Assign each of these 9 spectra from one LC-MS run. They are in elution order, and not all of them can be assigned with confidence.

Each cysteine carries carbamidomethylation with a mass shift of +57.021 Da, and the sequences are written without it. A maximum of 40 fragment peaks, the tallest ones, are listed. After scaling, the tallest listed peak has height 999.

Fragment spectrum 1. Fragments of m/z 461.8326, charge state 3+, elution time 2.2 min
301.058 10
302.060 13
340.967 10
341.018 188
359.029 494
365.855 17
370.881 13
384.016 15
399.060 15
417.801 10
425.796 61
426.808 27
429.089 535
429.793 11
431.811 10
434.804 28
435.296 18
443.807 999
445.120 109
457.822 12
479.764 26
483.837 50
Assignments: -
Potential peptides: no peptide assigned

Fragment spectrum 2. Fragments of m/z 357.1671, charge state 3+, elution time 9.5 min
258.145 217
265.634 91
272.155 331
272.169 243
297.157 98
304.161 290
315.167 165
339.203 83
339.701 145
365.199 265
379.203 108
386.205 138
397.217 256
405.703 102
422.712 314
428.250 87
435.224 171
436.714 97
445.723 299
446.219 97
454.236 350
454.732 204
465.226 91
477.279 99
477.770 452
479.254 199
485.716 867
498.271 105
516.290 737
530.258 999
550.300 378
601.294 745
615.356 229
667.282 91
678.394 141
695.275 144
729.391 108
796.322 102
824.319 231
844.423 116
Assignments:
485.72 → y7++
258.15 → y2-H2O+
405.70 → y6++
Potential peptides:
#1 VCRFCAEK [possible, 45%]
#2 other [possible, 55%]

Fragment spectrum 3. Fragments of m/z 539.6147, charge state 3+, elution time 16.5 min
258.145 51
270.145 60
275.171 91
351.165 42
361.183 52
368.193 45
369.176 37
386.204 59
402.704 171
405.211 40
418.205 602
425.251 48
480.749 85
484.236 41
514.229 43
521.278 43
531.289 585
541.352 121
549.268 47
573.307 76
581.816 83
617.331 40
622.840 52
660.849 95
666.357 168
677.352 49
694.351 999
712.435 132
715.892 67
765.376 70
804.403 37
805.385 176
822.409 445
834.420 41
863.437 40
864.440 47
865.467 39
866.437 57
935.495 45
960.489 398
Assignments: -
Potential peptides: no confident match
Seems to contain ions of: GSLQYLGEGR [z=2] - b3+ 258.15, y3+ 361.18, b4+ 386.20, y4+ 418.21, y5+ 531.29, b5+ 549.27, y6+ 694.35, y7+ 822.41, y8+ 935.50

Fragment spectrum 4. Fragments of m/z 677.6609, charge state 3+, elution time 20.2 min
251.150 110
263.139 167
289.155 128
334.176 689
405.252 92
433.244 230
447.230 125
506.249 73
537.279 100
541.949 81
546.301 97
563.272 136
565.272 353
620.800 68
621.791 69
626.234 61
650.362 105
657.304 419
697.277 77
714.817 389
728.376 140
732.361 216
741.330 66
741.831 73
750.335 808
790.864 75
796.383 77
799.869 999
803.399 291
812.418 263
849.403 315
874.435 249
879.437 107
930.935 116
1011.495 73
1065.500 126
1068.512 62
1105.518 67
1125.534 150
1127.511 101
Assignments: -
Potential peptides: unknown

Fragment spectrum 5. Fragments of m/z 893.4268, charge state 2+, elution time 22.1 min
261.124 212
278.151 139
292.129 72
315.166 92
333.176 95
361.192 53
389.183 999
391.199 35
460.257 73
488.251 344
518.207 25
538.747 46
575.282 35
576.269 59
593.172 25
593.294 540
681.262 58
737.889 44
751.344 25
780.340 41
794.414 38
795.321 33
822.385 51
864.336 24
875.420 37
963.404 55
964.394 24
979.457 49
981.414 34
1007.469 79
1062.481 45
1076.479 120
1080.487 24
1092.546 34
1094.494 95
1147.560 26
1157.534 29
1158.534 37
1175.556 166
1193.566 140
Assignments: -
Potential peptides: unidentified

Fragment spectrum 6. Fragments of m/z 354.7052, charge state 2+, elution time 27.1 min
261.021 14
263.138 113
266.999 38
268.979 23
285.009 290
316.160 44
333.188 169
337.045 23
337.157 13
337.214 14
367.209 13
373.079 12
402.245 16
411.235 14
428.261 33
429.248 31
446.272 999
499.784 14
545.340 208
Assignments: -
Potential peptides: none found

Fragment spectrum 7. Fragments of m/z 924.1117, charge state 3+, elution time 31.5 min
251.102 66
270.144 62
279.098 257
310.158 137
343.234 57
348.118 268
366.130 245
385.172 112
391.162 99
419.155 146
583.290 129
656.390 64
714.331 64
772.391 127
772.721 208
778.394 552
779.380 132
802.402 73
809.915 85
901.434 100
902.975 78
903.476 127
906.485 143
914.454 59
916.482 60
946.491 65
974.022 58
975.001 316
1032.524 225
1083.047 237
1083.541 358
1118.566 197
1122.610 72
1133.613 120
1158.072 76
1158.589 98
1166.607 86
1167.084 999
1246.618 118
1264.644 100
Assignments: -
Potential peptides: no reliable match

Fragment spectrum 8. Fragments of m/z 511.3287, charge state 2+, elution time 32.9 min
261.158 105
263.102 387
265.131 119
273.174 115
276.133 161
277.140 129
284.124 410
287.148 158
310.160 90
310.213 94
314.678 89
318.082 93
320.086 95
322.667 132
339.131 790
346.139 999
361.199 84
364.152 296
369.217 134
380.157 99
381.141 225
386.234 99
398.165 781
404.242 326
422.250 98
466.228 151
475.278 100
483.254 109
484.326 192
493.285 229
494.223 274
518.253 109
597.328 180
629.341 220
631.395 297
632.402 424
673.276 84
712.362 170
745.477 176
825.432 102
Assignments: -
Potential peptides: none found

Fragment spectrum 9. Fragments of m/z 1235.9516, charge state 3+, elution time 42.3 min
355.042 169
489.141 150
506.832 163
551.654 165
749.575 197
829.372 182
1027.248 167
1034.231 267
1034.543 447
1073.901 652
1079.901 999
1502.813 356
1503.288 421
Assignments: -
Potential peptides: unassigned

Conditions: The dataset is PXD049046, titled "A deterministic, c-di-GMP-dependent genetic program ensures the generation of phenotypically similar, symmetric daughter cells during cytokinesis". The biological source of the sample is Myxococcus xanthus. Sample conditions: material: cells; treatment: biotin 100 µM and cephalexin 35 µg/ml; time: 4 h; medium: 1% CTT liquid medium; extract: streptavidin enrichment of biotinylated proteins, on-bead tryptic digest. The peptides result from digestion with trypsin. Spectra were acquired by HCD fragmentation; the instrument was Orbitrap Exploris 480.